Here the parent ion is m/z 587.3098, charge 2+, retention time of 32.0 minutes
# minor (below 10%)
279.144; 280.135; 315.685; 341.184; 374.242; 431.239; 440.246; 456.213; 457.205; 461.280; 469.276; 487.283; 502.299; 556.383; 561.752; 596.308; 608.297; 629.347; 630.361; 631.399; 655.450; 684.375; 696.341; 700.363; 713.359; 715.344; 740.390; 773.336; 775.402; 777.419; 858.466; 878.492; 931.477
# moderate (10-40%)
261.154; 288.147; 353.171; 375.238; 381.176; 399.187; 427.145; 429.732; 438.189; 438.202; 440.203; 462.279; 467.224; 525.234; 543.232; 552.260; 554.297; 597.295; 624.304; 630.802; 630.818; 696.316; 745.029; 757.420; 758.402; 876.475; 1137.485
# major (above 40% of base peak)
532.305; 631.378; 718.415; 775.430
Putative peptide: [Glu->pyro-Glu]-ESVTGSVASIGGK - 0.75
Measured neutral mass: 1172.605 Da
Matched peaks: 261.15 y3, 280.14 b3-H2O, 374.24 y4, 381.18 b4-H2O, 399.19 b4, 429.73 y10-H2O(2+), 438.20 b5-H2O, 456.21 b5, 461.28 y5, 525.23 b6-H2O, 532.31 y6, 543.23 b6, 624.30 b7-H2O, 631.38 y7, 713.36 b8, 718.42 y8, 757.42 y9-H2O, 758.40 y9-NH3, 775.43 y9, 858.47 y10-H2O, 876.48 y10

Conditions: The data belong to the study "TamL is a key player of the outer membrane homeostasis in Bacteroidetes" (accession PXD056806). Source organism: Flavobacterium johnsoniae. Recorded for this sample: medium: CYE medium. The proteins had been digested by trypsin. For these measurements the instrument was timsTOF Pro.